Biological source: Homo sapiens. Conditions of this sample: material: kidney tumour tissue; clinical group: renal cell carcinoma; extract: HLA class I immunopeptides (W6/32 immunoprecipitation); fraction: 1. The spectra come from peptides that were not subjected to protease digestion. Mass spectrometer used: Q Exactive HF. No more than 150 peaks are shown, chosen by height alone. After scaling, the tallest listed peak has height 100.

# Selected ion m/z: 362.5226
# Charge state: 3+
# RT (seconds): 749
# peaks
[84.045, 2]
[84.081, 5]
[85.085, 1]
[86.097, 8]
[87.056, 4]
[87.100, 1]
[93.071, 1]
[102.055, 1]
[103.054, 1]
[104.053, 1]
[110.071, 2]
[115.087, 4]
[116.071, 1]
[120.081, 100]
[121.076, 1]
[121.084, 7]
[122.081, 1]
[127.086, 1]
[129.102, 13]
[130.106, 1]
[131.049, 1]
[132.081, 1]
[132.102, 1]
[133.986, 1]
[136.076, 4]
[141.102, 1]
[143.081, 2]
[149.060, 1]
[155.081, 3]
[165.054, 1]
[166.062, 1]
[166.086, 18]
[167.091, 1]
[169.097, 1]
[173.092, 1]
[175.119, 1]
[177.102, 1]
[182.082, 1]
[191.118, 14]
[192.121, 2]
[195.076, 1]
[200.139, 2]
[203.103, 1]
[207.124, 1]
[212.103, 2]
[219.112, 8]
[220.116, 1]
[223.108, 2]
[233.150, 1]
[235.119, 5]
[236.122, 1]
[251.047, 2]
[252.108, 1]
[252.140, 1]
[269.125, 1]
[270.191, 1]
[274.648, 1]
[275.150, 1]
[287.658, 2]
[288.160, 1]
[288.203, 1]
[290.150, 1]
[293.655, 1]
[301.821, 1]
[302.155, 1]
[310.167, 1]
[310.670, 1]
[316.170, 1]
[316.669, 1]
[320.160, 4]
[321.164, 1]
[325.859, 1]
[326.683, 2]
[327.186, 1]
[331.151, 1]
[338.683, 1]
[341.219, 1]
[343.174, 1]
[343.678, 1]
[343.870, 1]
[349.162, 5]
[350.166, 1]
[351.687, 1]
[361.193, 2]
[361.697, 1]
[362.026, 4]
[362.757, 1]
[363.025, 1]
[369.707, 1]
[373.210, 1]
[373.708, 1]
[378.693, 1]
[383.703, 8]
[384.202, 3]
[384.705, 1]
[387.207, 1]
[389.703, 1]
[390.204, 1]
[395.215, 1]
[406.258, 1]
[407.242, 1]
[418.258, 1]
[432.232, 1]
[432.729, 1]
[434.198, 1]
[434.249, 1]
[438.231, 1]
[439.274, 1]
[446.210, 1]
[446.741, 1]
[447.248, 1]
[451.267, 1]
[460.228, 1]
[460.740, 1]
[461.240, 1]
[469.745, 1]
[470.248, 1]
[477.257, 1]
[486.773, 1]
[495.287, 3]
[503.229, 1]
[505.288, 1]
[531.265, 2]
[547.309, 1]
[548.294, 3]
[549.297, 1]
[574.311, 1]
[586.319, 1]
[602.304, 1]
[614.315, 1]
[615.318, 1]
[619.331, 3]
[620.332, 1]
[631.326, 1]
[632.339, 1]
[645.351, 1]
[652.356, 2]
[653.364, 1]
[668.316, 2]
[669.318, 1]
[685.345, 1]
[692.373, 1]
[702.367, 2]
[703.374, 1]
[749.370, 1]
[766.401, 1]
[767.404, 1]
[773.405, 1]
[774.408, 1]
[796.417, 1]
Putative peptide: FAAKPHNPGF
Confidence in the match: 99%
Chemical formula: C52H72N14O12 | Calculated monoisotopic mass: 1084.5454 Da | Matched intensity: 67% | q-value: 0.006 | Measured neutral mass: 1084.546 Da
Fragment matches: immonium K-NH3 84.081, immonium K-NH3 isotope 85.085, immonium N 87.056, immonium H 110.071, int AA-CO 115.087, immonium F 120.081, immonium F isotope 121.084, int PG-CO 127.086, int AA 143.081, int PG 155.081, y1 166.086, y1 isotope 167.091, a2 191.118, a2 isotope 192.121, int AK 200.139, int PH-CO 207.124, int NP 212.103, b2 219.112, b2 isotope 220.116, y2 223.108, int PH 235.119, int PH isotope 236.122, int HN 252.108, int NPG 269.125, b3 290.150, y3 320.160, y3 isotope 321.164, b6^2+ 326.683, b6^2+ isotope 327.186, int PHN 349.162, int PHN isotope 350.166, b7^2+ 383.703, b7^2+ isotope 384.202, b7^2+ 2nd isotope 384.705, b8^2+ 432.232, int AKPH 434.249, b9^2+ 460.740, b9^2+ isotope 461.240, y9^2+ 469.745, y9^2+ isotope 470.248, int KPHN 477.257, b6 652.356, b6 isotope 653.364, y6 668.316, y6 isotope 669.318, b7-NH3 749.370, b7 766.401, b7 isotope 767.404, y7 796.417